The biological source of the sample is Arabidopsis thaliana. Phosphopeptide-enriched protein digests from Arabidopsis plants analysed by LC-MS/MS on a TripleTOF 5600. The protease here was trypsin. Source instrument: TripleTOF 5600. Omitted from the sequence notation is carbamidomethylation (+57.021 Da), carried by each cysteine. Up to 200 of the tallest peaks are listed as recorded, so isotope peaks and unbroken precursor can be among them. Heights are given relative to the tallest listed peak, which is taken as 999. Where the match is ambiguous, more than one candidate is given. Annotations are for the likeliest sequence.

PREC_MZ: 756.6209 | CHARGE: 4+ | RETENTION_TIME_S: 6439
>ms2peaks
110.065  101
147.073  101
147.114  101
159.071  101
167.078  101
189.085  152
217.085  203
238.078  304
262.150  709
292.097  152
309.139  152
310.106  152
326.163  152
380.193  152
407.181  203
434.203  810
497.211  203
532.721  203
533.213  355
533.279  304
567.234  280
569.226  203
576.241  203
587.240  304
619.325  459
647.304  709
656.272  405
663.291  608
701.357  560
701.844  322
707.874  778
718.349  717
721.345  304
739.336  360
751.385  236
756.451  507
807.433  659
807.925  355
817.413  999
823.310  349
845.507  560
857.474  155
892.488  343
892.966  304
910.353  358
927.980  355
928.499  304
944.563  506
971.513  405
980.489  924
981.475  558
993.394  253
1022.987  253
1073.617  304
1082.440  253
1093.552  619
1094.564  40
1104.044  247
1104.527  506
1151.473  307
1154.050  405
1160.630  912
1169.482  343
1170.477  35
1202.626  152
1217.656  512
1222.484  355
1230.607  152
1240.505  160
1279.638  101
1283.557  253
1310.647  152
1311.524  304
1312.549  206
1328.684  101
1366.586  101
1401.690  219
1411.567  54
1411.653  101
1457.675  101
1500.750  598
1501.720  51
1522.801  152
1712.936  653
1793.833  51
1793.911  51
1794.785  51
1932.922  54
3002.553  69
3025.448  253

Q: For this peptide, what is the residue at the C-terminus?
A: Arginine, written R.

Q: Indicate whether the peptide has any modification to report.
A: The answer is no.

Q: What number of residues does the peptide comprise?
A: It contains 29 residues.

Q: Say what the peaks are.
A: 817.413 is y(8); 980.489 is y(9); 434.203 is y(4); 718.349 is y(7); 262.150 is y(2); 647.304 is y(6); 807.433 is y(15)²⁺; 1712.936 is y(16); 1093.552 is y(10); 1500.750 is y(14); 701.357 is y(13)²⁺; 656.272 is b(13)²⁺; 971.513 is y(19)²⁺; 910.353 is b(8); 533.213 is b(10)-NH3²⁺; 927.980 is y(18)²⁺; 1222.484 is b(12)-H2O; 823.310 is b(7); 892.488 is y(17)²⁺; 1169.482 is b(11); 1151.473 is b(11)-H2O; 1311.524 is b(13); 993.394 is b(9)-H2O; 1082.440 is b(10); 1283.557 is a(13); 1104.044 is b(21)²⁺; 1401.690 is y(13); 217.085 is b(2); 532.721 is b(10)-H2O²⁺; 576.241 is b(11)-H2O²⁺; 1240.505 is b(12); 189.085 is a(2); 1230.607 is y(11); 1793.833 is b(18); 1094.564 is y(10) M+1; 1170.477 is b(11) M+1

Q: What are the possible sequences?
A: DTYRDDGSTASAAVLVGNHLYVANVGDSR (prob. 0.99)

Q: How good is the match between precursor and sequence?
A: Theoretical m/z 756.6168; mass error +5.4 ppm.

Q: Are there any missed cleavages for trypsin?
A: 1, after R4.

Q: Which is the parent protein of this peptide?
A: Probable protein phosphatase 2C 76 (At5g53140, Q94AT1), residues 187 to 215 (shared; other genes: 2).